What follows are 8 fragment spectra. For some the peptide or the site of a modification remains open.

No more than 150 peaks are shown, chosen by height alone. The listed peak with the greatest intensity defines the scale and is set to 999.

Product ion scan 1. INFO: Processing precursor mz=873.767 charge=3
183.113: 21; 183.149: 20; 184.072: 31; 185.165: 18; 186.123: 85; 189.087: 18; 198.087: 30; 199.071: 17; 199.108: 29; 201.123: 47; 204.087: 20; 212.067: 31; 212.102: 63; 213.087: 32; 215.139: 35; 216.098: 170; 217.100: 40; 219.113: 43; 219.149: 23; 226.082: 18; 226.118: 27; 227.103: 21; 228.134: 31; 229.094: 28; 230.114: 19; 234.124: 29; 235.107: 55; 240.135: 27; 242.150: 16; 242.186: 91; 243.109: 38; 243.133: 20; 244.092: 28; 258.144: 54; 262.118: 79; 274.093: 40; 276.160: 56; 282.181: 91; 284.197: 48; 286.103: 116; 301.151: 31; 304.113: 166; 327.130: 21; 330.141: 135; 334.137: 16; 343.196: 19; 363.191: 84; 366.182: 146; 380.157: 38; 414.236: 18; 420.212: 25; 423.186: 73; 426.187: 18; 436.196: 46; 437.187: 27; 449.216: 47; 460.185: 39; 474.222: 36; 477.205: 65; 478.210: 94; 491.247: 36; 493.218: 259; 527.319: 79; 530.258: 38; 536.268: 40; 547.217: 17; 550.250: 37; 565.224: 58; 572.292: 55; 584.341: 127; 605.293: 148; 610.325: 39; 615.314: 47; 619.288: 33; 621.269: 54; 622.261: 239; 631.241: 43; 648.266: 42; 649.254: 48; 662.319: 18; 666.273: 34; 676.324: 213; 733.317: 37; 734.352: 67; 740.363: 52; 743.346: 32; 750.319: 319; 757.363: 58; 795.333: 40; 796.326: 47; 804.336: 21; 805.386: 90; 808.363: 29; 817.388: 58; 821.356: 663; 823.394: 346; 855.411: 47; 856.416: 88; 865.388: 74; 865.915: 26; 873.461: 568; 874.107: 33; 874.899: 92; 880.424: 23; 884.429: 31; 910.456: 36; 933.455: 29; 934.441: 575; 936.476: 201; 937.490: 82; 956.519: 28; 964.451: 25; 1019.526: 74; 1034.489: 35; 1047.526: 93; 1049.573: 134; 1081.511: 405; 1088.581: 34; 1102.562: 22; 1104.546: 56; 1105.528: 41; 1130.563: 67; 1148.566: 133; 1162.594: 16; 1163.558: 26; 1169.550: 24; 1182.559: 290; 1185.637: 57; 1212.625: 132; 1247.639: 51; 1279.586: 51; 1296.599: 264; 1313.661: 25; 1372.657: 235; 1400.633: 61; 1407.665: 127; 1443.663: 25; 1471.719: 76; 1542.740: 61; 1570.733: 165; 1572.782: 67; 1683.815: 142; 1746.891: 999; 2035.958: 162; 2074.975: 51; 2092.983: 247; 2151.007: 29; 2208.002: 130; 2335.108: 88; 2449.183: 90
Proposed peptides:
1) (+57.02)-AVLKDPNDHTVC(+57.02)YLLFANQSEK (55%)
2) AVLKD(+57.02)PNDHTVC(+57.02)YLLFANQSEK (10%)
3) AVLKDPND(+57.02)HTVC(+57.02)YLLFANQSEK (5%)
Ion assignments under the best match: {"823.39": "y7", "1372.66": "y11", "676.32": "y6", "936.48": "y8", "1570.73": "b13", "2035.96": "y17", "605.29": "y5", "1683.82": "b14", "330.14": "internal NQS", "1049.57": "y9", "1148.57": "b10", "1212.63": "y10", "584.34": "b5", "1407.67": "b12", "1047.53": "b9", "805.39": "y7-H2O", "363.19": "y3", "1471.72": "y12", "1019.53": "a9", "1572.78": "y13", "1130.56": "b10-H2O", "1542.74": "a13", "276.16": "y2", "258.14": "y2-H2O", "1247.64": "b11", "855.41": "y14²⁺", "615.31": "b11-H2O²⁺", "910.46": "b8", "474.22": "y4-NH3", "491.25": "y4", "228.13": "b2", "2151.01": "y18", "437.19": "internal C(+57.02)YL", "1163.56": "b20-H2O²⁺", "327.13": "internal DPN"}

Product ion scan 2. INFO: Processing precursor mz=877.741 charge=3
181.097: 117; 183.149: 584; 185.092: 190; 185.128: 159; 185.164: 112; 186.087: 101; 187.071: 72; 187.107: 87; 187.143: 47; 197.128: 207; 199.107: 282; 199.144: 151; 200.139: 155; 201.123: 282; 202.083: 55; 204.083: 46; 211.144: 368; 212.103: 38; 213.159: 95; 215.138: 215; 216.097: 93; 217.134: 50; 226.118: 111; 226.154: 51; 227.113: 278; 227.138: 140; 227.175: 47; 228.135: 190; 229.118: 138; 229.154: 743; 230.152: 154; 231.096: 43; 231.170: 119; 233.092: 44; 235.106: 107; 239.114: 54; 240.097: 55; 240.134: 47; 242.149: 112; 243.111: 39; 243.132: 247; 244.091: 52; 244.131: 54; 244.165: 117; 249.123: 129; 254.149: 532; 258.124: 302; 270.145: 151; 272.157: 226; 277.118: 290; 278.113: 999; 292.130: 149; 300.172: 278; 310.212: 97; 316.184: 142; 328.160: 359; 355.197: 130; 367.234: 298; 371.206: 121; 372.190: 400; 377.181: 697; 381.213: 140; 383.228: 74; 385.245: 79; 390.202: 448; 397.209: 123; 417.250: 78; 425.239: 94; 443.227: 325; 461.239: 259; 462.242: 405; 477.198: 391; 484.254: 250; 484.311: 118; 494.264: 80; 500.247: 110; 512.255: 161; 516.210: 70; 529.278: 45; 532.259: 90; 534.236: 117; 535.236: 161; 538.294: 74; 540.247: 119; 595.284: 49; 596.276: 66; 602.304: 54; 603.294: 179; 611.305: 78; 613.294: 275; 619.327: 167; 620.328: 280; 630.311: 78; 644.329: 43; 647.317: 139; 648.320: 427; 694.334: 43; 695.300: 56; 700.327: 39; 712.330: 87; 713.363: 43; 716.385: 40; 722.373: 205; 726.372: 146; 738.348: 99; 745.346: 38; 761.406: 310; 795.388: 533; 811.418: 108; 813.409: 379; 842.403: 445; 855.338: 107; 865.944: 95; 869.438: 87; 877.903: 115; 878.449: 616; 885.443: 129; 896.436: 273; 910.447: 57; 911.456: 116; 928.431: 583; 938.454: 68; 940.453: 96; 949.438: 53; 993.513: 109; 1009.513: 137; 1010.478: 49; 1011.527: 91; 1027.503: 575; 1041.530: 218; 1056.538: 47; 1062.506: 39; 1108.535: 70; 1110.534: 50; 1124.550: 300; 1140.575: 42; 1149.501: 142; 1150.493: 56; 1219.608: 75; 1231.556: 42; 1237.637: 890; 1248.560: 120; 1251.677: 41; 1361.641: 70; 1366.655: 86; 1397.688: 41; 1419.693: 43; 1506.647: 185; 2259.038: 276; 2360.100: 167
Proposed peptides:
1) YNVYPTYDFAC(+57.02)PIVDSIEGVTHA (99%)
Ion assignments: {"278.11": "b2", "1237.64": "y12", "377.18": "b3", "928.43": "y9", "1027.50": "y10", "795.39": "y8-H2O", "477.20": "internal PTYD", "813.41": "y8", "328.16": "y3", "227.11": "y2", "613.29": "y6", "461.24": "internal VYPT", "484.25": "y5", "619.33": "y12²⁺", "726.37": "y7", "1009.51": "y10-H2O", "540.25": "b4", "738.35": "b6", "310.21": "internal PIV", "425.24": "internal PIVD", "1219.61": "y12-H2O", "695.30": "internal PTYDFA", "595.28": "y6-H2O", "1140.58": "y11", "1397.69": "y13"}

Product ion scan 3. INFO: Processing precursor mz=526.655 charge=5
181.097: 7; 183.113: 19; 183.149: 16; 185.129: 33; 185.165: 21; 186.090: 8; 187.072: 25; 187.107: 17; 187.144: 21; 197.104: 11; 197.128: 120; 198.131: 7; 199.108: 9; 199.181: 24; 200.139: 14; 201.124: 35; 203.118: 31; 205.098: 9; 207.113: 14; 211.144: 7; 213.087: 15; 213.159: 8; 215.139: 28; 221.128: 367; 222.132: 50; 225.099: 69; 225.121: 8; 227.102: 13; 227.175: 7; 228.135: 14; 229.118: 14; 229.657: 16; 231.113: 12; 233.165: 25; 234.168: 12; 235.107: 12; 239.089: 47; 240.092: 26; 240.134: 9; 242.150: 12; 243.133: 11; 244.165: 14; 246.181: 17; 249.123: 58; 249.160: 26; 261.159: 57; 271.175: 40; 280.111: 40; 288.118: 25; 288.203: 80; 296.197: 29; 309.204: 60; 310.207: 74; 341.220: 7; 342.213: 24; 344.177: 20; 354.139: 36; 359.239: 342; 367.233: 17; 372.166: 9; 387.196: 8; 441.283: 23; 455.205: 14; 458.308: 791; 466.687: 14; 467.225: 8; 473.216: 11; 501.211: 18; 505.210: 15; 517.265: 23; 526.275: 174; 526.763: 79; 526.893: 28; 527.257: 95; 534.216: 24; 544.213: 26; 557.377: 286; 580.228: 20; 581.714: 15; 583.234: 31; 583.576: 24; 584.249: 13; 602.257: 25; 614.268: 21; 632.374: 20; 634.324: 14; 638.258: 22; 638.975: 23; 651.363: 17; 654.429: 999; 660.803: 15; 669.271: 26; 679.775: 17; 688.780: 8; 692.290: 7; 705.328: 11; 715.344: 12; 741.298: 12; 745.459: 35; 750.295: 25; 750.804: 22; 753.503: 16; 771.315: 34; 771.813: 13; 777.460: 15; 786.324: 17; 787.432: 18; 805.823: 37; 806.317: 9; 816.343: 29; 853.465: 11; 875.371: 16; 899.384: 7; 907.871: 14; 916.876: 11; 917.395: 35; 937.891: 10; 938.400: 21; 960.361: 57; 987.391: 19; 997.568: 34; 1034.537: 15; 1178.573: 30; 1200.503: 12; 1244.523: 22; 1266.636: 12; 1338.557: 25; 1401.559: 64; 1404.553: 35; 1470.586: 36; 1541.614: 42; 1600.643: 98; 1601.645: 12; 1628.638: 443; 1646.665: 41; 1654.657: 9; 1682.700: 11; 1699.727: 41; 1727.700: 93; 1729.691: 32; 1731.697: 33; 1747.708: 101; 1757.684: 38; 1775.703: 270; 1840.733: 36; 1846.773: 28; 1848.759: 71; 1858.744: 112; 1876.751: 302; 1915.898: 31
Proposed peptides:
1) TFSHELSDFGLESTTGEVPVVAIR with a calcium ion in place of two protons (+37.947 Da) (unlocalised) (40%)
Ion assignments: {"654.43": "y6", "458.31": "y4", "221.13": "a2", "359.24": "y3", "1876.75": "b17", "557.38": "y5", "197.13": "internal VP", "1858.74": "b17-H2O", "1747.71": "b16", "288.20": "y2", "1848.76": "a17", "225.10": "internal SH", "1401.56": "b12", "249.12": "b2", "222.13": "a2+i", "271.18": "y2-NH3", "1470.59": "b13-H2O", "354.14": "internal SHE", "201.12": "internal LS", "917.40": "b8", "185.13": "internal AI", "1729.69": "b16-H2O", "296.20": "internal VPV", "215.14": "internal EL-CO", "288.12": "internal TGE", "602.26": "b5", "187.07": "internal GE", "342.21": "y3-NH3", "441.28": "y4-NH3", "183.11": "internal LS-H2O", "501.21": "internal FSHE", "786.32": "b14-H2O²⁺", "367.23": "internal PVVA", "753.50": "y7", "229.66": "y4²⁺", "455.21": "b4-H2O", "229.12": "internal EV", "207.11": "internal FS-CO", "584.25": "b5-H2O", "231.11": "b2-H2O", "235.11": "internal FS", "715.34": "b6", "243.13": "internal EL", "473.22": "b4", "197.10": "internal SH-CO", "205.10": "internal FG", "372.17": "internal FSH", "225.12": "internal EL-H2O", "467.23": "internal SHEL", "899.38": "b8-H2O", "198.13": "internal VP+i"}

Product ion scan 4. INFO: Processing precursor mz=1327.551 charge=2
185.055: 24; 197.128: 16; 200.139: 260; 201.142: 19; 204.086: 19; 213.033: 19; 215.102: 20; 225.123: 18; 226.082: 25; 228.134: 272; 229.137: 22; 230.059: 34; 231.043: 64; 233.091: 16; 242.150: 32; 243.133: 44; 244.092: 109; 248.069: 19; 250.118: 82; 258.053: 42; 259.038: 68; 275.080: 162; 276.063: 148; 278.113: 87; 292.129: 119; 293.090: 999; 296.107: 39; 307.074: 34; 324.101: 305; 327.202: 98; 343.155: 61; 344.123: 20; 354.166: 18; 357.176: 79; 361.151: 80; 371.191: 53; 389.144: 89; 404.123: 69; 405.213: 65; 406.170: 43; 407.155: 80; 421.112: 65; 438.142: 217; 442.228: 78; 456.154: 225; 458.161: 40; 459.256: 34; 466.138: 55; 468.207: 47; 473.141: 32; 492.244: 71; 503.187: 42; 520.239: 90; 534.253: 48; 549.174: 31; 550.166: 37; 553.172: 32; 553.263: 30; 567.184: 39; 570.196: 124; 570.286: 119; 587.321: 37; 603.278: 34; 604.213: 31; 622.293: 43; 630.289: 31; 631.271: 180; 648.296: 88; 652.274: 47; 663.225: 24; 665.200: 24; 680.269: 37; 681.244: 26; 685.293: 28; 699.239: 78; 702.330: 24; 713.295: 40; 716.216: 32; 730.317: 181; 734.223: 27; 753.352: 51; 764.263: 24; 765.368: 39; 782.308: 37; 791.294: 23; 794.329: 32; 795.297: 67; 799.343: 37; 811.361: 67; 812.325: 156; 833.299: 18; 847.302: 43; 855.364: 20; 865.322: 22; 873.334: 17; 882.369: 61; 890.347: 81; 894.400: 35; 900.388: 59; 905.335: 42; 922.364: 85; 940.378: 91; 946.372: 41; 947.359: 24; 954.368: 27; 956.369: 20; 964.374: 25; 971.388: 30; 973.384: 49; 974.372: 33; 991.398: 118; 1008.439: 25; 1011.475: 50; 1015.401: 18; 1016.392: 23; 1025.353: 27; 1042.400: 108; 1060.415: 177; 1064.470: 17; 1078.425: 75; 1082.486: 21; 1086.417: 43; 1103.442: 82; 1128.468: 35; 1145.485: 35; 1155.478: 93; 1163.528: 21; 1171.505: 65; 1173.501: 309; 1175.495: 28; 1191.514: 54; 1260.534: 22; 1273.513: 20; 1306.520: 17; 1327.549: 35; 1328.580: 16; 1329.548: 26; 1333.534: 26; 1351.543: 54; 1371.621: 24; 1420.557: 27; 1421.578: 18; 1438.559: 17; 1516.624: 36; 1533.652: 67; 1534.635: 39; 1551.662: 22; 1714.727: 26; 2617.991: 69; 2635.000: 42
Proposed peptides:
1) (+57.02)-GIVDQC(+57.02)C(+57.02)TSIC(+57.02)SLYQLENYC(+57.02)N (70%)
Ion assignments: {"293.09": "y2", "1173.50": "b10-H2O", "324.10": "internal YC(+57.02)", "228.13": "b2", "200.14": "a2", "456.15": "y3", "438.14": "y3-H2O", "730.32": "b6", "1060.42": "b9-H2O", "275.08": "y2-H2O", "812.33": "y6", "276.06": "y2-NH3", "570.20": "y4", "292.13": "internal YQ", "570.29": "b5", "991.40": "b8", "244.09": "internal DQ", "327.20": "b3", "940.38": "y7", "520.24": "internal LENY", "389.14": "internal ENY-H2O", "278.11": "internal NY", "922.36": "y7-H2O", "250.12": "internal NY-CO", "1103.44": "y8", "890.35": "b7", "407.16": "internal ENY", "361.15": "internal SIC(+57.02)", "357.18": "internal LEN", "442.23": "b4", "699.24": "y5", "1078.43": "b9", "492.24": "internal SLYQ", "404.12": "internal DQC(+57.02)", "1533.65": "b13-H2O", "795.30": "y6-NH3", "405.21": "internal LYQ", "1191.51": "b10", "1351.54": "b11", "371.19": "internal QLE", "973.38": "b8-H2O", "534.25": "internal YQLE", "243.13": "internal LE", "1086.42": "y8-NH3", "503.19": "internal VDQC(+57.02)", "713.30": "b6-NH3", "296.11": "internal YC(+57.02)-CO", "567.18": "internal ENYC(+57.02)", "1534.64": "b13-NH3", "1327.55": "precursor²⁺", "230.06": "internal C(+57.02)S-H2O", "974.37": "b8-NH3", "242.15": "internal QL", "553.17": "y4-NH3", "553.26": "b5-NH3", "1420.56": "b12-H2O", "1714.73": "b14", "1333.53": "b11-H2O", "1551.66": "b13", "229.14": "b2+i", "215.10": "internal VD", "201.14": "a2+i", "248.07": "internal C(+57.02)S", "225.12": "internal LE-H2O"}

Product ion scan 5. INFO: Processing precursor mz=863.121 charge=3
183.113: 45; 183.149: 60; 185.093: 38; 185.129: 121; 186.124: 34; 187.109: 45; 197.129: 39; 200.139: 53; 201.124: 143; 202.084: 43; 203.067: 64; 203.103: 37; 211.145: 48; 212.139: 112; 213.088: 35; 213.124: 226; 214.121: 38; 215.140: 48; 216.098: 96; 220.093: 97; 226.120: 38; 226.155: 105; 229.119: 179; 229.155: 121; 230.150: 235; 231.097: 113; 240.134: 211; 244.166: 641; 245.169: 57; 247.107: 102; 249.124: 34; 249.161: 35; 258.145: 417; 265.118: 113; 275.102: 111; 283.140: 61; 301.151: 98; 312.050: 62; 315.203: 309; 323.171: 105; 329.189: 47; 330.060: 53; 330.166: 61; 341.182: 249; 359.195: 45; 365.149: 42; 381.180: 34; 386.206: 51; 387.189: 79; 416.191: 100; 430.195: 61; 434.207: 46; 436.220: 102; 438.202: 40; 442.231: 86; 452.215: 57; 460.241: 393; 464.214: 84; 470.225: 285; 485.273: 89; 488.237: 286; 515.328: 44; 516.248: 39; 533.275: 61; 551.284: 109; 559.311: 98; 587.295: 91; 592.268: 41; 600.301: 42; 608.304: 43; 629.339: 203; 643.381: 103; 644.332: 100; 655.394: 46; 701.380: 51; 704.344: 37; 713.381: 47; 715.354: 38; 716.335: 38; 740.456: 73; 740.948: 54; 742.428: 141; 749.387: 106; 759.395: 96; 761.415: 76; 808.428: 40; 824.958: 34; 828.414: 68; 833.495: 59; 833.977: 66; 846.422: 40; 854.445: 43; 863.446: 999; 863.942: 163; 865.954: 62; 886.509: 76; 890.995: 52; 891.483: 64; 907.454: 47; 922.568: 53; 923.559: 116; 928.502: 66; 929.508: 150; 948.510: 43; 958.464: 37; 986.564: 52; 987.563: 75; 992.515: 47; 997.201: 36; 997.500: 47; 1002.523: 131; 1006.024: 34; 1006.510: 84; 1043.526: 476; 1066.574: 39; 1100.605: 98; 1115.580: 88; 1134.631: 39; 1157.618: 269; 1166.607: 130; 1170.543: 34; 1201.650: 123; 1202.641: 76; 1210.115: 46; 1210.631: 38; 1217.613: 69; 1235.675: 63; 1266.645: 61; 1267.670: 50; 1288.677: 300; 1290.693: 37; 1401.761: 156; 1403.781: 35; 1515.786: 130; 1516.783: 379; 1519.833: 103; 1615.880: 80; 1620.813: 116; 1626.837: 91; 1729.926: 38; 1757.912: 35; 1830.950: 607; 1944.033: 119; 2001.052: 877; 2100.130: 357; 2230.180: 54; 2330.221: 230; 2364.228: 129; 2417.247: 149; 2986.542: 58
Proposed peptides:
1) (+57.02)-ISTEVGITNVDLSTVDKDQSIAPK (85%)
Ion assignments: {"2001.05": "y19", "244.17": "y2", "1830.95": "y17", "258.15": "b2", "460.24": "a4", "1516.78": "y14", "2100.13": "y20", "315.20": "y3", "1288.68": "y12", "488.24": "b4", "470.23": "b4-H2O", "341.18": "b3-H2O", "230.15": "a2", "2330.22": "y22", "240.13": "b2-H2O", "229.12": "internal EV", "1401.76": "y13", "2417.25": "y23", "201.12": "internal LS", "1201.65": "y11", "185.13": "internal IA", "1944.03": "y18", "231.10": "internal TE", "226.16": "y2-H2O", "643.38": "y6", "644.33": "b6", "559.31": "a5", "1100.61": "y10", "216.10": "internal TN", "587.30": "b5", "442.23": "internal NVDL", "1615.88": "y15", "387.19": "internal TEVG", "886.51": "y8", "430.20": "internal TNVD", "330.17": "internal TEV", "245.17": "y2+i", "386.21": "internal GITN", "701.38": "y13²⁺", "215.14": "internal IT", "907.45": "y17-NH3²⁺", "992.52": "y19-NH3²⁺", "359.20": "b3", "183.11": "internal LS-H2O", "515.33": "y5", "808.43": "y15²⁺", "197.13": "internal IT-H2O", "214.12": "internal NV", "1729.93": "y16", "203.10": "internal TE-CO", "249.16": "y5-H2O²⁺", "213.09": "internal TE-H2O", "186.12": "internal NV-CO"}

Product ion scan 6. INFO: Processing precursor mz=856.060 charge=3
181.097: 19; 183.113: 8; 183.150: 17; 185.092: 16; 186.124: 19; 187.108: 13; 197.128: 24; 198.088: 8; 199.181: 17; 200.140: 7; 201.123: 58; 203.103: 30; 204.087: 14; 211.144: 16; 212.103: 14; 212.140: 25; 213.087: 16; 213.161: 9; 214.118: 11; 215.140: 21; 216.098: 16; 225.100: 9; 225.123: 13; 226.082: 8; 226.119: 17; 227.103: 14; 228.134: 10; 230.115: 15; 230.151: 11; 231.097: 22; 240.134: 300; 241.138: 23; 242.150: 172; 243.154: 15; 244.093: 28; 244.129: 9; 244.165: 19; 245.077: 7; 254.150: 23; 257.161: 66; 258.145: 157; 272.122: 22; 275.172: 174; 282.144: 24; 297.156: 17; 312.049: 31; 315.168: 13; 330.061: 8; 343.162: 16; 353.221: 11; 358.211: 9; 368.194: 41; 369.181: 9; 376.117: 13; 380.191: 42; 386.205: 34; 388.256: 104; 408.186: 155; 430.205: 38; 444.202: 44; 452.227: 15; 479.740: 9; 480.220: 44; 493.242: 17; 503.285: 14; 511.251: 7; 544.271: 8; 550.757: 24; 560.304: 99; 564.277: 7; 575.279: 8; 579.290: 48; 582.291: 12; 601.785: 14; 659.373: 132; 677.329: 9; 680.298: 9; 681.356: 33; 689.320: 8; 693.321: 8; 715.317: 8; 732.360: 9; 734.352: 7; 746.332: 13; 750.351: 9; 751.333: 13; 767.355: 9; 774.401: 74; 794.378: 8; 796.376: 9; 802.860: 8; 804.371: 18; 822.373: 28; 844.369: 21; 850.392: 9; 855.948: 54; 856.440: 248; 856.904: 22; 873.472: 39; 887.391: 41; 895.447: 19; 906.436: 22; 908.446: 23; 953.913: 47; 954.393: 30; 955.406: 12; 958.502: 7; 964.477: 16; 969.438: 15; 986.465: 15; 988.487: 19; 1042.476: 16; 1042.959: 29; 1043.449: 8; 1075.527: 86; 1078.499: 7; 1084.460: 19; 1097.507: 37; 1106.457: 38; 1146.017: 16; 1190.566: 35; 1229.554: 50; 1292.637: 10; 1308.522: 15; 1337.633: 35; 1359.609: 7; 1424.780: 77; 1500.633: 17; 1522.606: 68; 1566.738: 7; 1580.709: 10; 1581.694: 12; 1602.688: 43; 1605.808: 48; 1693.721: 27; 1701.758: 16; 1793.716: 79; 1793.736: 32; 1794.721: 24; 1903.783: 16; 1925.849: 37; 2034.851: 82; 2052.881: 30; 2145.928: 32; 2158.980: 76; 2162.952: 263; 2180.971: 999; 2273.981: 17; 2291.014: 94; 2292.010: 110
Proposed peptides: unknown

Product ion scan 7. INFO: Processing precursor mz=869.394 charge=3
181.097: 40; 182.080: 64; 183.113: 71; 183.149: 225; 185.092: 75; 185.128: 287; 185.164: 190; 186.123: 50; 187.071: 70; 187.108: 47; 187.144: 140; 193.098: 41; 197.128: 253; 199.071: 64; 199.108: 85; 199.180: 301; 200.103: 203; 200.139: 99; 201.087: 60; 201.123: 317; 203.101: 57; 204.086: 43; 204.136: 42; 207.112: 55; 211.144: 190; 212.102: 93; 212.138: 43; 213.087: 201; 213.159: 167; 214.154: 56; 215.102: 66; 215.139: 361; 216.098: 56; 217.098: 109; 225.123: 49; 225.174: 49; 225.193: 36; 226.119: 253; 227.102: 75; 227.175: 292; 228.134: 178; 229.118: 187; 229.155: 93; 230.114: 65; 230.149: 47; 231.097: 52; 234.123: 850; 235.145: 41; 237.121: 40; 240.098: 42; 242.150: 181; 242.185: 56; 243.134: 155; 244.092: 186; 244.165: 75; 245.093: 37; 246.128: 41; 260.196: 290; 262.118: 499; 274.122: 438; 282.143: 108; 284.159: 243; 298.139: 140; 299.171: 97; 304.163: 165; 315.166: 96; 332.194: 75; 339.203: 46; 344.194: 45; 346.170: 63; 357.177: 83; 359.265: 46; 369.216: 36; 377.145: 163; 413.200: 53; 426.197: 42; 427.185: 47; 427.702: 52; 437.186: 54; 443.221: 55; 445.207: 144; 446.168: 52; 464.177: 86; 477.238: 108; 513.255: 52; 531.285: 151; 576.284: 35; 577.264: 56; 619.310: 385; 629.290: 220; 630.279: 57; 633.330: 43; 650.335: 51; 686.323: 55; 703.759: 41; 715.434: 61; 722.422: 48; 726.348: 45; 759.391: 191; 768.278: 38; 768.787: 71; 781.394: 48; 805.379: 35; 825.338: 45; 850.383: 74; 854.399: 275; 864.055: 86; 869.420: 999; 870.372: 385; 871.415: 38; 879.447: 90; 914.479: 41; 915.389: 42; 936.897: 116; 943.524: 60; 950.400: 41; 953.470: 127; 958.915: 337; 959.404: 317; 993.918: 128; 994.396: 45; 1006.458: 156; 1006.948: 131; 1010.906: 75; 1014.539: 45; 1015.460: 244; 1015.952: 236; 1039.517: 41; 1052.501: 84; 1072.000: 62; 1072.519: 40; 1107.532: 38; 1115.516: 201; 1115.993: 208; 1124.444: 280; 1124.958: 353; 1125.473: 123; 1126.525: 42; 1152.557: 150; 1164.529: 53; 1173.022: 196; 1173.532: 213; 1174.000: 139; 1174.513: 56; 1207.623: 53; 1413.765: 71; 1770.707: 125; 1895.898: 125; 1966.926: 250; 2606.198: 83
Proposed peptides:
1) NFDSLISSNC(+57.02)TEELENAGVEVLK + a potassium ion in place of a proton (+37.956 Da) (site open) (40%)
Ion assignments: {"234.12": "a2", "262.12": "b2", "958.92": "y17²⁺", "260.20": "y2", "1015.46": "y18²⁺", "1173.53": "y21²⁺+i", "1115.52": "y20²⁺", "1173.02": "y21²⁺", "228.13": "internal AGV", "377.15": "b3", "1006.46": "y18-H2O²⁺", "1006.95": "y18-NH3²⁺", "464.18": "b4", "357.18": "internal LEN", "1072.00": "y19²⁺", "715.43": "y7", "242.19": "y2-H2O", "577.26": "b5", "446.17": "b4-H2O", "359.27": "y3", "950.40": "y17-NH3²⁺"}

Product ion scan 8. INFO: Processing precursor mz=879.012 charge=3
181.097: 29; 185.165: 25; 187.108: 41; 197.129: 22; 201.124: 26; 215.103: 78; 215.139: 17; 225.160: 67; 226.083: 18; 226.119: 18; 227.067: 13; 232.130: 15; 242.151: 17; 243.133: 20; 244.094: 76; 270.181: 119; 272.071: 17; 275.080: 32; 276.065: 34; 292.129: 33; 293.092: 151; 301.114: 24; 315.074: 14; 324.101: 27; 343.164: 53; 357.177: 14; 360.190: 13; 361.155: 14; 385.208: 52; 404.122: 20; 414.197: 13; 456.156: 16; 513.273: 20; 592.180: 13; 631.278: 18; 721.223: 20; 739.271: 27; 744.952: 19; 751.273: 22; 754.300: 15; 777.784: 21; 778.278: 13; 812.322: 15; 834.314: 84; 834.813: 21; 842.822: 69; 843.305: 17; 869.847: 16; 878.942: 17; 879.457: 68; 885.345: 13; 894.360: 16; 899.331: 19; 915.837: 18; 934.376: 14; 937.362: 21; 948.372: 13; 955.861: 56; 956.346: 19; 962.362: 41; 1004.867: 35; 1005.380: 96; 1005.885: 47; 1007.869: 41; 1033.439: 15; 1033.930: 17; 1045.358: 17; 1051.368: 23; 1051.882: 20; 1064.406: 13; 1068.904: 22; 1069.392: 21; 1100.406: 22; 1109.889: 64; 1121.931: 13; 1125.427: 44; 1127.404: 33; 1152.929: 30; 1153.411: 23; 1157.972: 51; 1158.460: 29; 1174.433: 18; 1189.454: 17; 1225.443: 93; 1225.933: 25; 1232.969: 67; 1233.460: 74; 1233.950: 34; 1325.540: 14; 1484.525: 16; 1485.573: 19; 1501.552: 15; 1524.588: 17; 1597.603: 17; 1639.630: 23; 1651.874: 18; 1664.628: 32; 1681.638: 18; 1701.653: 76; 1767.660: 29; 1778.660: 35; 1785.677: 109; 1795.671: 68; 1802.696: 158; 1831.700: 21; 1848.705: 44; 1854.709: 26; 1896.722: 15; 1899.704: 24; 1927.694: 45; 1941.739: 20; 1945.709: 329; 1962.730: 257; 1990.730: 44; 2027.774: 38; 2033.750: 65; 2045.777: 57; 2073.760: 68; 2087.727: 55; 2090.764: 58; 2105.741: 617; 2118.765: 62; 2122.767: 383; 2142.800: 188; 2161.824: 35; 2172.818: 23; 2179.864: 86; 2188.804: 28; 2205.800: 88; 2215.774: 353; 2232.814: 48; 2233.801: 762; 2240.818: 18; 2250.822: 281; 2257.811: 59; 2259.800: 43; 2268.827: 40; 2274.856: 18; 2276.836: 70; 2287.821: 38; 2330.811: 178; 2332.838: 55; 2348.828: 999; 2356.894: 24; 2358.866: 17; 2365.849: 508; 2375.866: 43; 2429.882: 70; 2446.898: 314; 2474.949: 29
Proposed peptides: no confident match

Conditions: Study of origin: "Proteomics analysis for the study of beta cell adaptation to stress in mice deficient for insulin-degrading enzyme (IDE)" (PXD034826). Biological source: Mus musculus. Peptides were produced with trypsin as the protease. Measured on timsTOF. Note that fragments of known charge are reported as if singly charged.